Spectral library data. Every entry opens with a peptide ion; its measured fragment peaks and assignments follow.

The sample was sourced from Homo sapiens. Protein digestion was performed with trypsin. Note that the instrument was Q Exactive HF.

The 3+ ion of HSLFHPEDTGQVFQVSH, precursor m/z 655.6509
147.112 (0.31)
156.077 (1.00) [y1]
159.076 (0.14)
175.118 (0.28)
183.112 (0.15)
183.149 (0.12)
187.143 (0.27)
197.129 (0.33)
199.108 (0.13)
200.137 (0.20)
207.113 (0.23)
215.138 (0.22)
225.098 (0.51) [b2]
226.119 (0.27)
237.133 (0.12)
242.150 (0.14)
243.108 (0.55) [y2]
244.165 (0.13)
248.161 (0.20)
258.145 (0.18)
268.164 (0.14)
312.177 (0.28)
313.151 (0.13)
317.107 (0.16)
338.183 (0.12) [b3]
342.129 (0.19) [internal PED]
342.177 (0.20) [y3]
372.223 (0.69)
433.256 (0.14)
485.252 (0.12) [b4]
491.274 (0.20)
497.766 (0.28)
502.266 (0.23)
535.283 (0.36)
547.285 (0.16)
569.778 (0.15)
594.324 (0.12)
616.266 (0.17)
616.775 (0.15) [b11-NH3++]
617.301 (0.18) [y5]
622.303 (0.29) [b5]
625.280 (0.33) [b11++]
626.271 (0.14)
628.261 (0.15) [internal PEDTGQ]
716.377 (0.13) [y6]
719.391 (0.16)
732.384 (0.13)
744.358 (0.14)
747.375 (0.30)
748.363 (0.17) [b13++]
761.881 (0.20)
765.369 (0.13)
807.436 (0.29)
857.445 (0.14)
859.443 (0.17)
863.514 (0.32)
864.501 (0.51)
865.508 (0.59)
879.418 (0.15)
936.529 (0.16)
943.396 (0.15)
1023.592 (0.20)
1093.599 (0.21)
1094.609 (0.28)
Chance of being right: 0.99

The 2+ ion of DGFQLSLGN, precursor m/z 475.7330
143.118 (0.05)
145.060 (0.08) [a2]
147.048 (0.07)
147.113 (0.10)
165.102 (0.05)
171.114 (0.08)
172.072 (0.07) [y2-H2O]
173.055 (1.00) [b2]
173.128 (0.38)
175.118 (0.17)
177.101 (0.12)
190.082 (0.98) [y2]
195.113 (0.07)
197.127 (0.07)
201.123 (0.26)
205.097 (0.10)
214.153 (0.06)
225.123 (0.07)
226.120 (0.05)
226.156 (0.04)
241.118 (0.09)
242.151 (0.09)
244.165 (0.11)
254.159 (0.22)
258.145 (0.10) [internal SLG]
260.089 (0.04)
274.120 (0.11)
276.134 (0.23)
286.139 (0.05) [y3-NH3]
290.145 (0.17)
292.128 (0.05) [a3]
302.115 (0.07) [b3-H2O]
303.167 (0.13) [y3]
311.174 (0.05)
312.154 (0.04)
320.123 (0.27) [b3]
329.182 (0.05) [internal QLS]
333.154 (0.07) [internal GFQ]
337.150 (0.10)
340.215 (0.05)
344.197 (0.04)
349.221 (0.09)
355.159 (0.09)
362.216 (0.15)
362.712 (0.10)
371.214 (0.26)
371.721 (0.13)
372.115 (0.05)
372.184 (0.05) [y4-H2O]
379.234 (0.04)
390.199 (0.06) [y4]
405.213 (0.05)
435.746 (0.07)
444.749 (0.13)
448.180 (0.14) [b4]
460.284 (0.06)
495.285 (0.04)
504.291 (0.07)
516.241 (0.05)
518.287 (0.12)
561.263 (0.05) [b5]
630.278 (0.06) [b6-H2O]
718.462 (0.04)
744.468 (0.05)
Chance of being right: 0.99

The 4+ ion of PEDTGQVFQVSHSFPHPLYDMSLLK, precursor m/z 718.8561
143.118 (0.30)
147.113 (0.80) [y1]
159.077 (0.18)
159.092 (0.30)
173.128 (0.20)
175.118 (0.25)
183.149 (0.70)
186.087 (0.24)
187.143 (0.19) [y3++]
199.108 (0.70) [a2]
199.181 (0.28)
201.124 (0.45)
202.081 (0.19)
207.122 (0.28)
211.144 (0.27)
212.103 (0.19)
213.087 (0.26)
215.139 (0.19)
225.097 (0.20)
227.101 (0.55) [b2]
227.174 (0.30)
228.133 (0.22)
230.113 (0.18)
235.120 (0.23)
260.197 (0.37) [y2]
261.159 (0.17)
276.133 (0.27)
278.114 (0.24)
283.144 (0.38)
311.139 (1.00)
341.147 (0.53)
342.127 (0.53) [b3]
402.165 (0.20)
424.222 (0.46)
489.236 (0.22)
540.290 (0.23) [y9++]
566.364 (0.23)
591.350 (0.25) [y5]
618.390 (0.21)
628.262 (0.39) [b6]
669.316 (0.30)
709.883 (0.44)
710.407 (0.56)
710.874 (0.39)
711.363 (0.33)
727.327 (0.32) [b7]
798.378 (0.33)
799.371 (0.22)
869.432 (0.55) [y7]
870.447 (0.31)
875.430 (0.18)
886.431 (0.27) [y15++]
894.623 (0.62)
897.438 (0.26)
935.977 (0.24) [y16++]
982.516 (0.21) [y8]
1010.469 (0.24)
1069.512 (0.21)
1079.576 (0.67) [y9]
1080.559 (0.35)
1081.589 (0.17)
1124.559 (0.18)
1313.679 (0.22) [y11]
1314.702 (0.21)
Chance of being right: 0.99

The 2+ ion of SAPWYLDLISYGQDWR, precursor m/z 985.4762
141.102 (0.18)
147.113 (0.12)
155.081 (0.13)
159.091 (0.36) [immonium W]
166.086 (0.13)
167.081 (0.15)
169.097 (0.20)
171.112 (0.12)
173.128 (0.20)
175.119 (0.42) [y1]
183.150 (0.27)
185.091 (0.22)
186.087 (0.13)
197.127 (0.17)
199.109 (0.13)
199.181 (0.12)
201.123 (0.28)
211.145 (0.25)
217.134 (0.11)
226.120 (0.14)
227.101 (0.15)
227.175 (0.15)
229.120 (0.10)
242.151 (0.10)
243.133 (0.10)
249.159 (0.11)
256.149 (0.37)
276.163 (0.11)
280.167 (0.12)
284.135 (0.72)
284.196 (0.16)
298.175 (0.10)
299.172 (0.20)
325.187 (0.11)
361.198 (1.00) [y2]
366.140 (0.11)
369.212 (0.19)
397.209 (0.11)
447.204 (0.37) [internal PWY]
591.274 (0.11)
661.305 (0.23) [y5]
675.325 (0.32)
702.328 (0.17)
824.372 (0.28) [y6]
842.422 (0.10)
906.452 (0.12) [y14++]
911.396 (0.70) [y7]
922.450 (0.13)
928.433 (0.15)
929.435 (0.16)
1024.481 (0.38) [y8]
1045.560 (0.11)
1091.548 (0.11)
1137.557 (0.31) [y9]
1138.574 (0.26)
1155.587 (0.12)
1252.589 (0.36) [y10]
1265.622 (0.30)
1276.615 (0.11)
1365.668 (0.30) [y11]
1366.698 (0.21)
1420.688 (0.10)
1528.733 (0.32) [y12]
1529.760 (0.15)
Chance of being right: 0.99

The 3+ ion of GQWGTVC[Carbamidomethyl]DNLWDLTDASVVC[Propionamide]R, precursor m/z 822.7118
143.118 (0.11)
147.113 (0.19)
159.077 (0.14)
159.092 (1.00) [immonium W]
169.062 (0.12) [b2-NH3]
169.132 (0.10)
171.111 (0.14)
173.128 (0.10)
175.118 (0.41) [y1]
183.150 (0.10)
185.164 (0.10)
186.087 (0.30) [b2]
187.143 (0.10)
197.127 (0.14)
201.123 (0.26)
209.462 (0.23)
212.103 (0.14)
215.139 (0.29)
217.079 (0.11)
219.112 (0.12)
221.127 (0.14)
226.116 (0.17)
227.101 (0.16)
228.133 (0.17)
229.120 (0.14)
238.121 (0.10)
244.165 (0.10)
249.121 (0.24)
254.150 (0.14)
274.120 (0.19)
276.099 (0.17)
283.140 (0.10)
285.088 (0.10)
348.151 (0.13)
349.165 (0.14) [y2]
434.217 (0.14)
448.232 (0.25) [y3]
502.255 (0.23)
533.283 (0.10)
547.300 (0.23) [y4]
611.305 (0.11) [b6-H2O]
620.310 (0.23)
634.344 (0.34) [y5]
691.350 (0.28)
693.364 (0.20)
705.372 (0.41) [y6]
806.370 (0.29)
820.396 (0.47) [y7]
856.424 (0.23)
861.368 (0.11)
907.418 (0.31)
921.463 (0.36)
922.449 (0.21)
968.586 (0.12)
969.524 (0.12)
974.468 (0.11)
1020.508 (0.10)
1034.543 (0.14) [y9]
1070.565 (0.11)
1090.580 (0.13)
1135.528 (0.15)
1136.555 (0.11)
1149.538 (0.23) [y10]
1150.585 (0.16)
Chance of being right: 0.90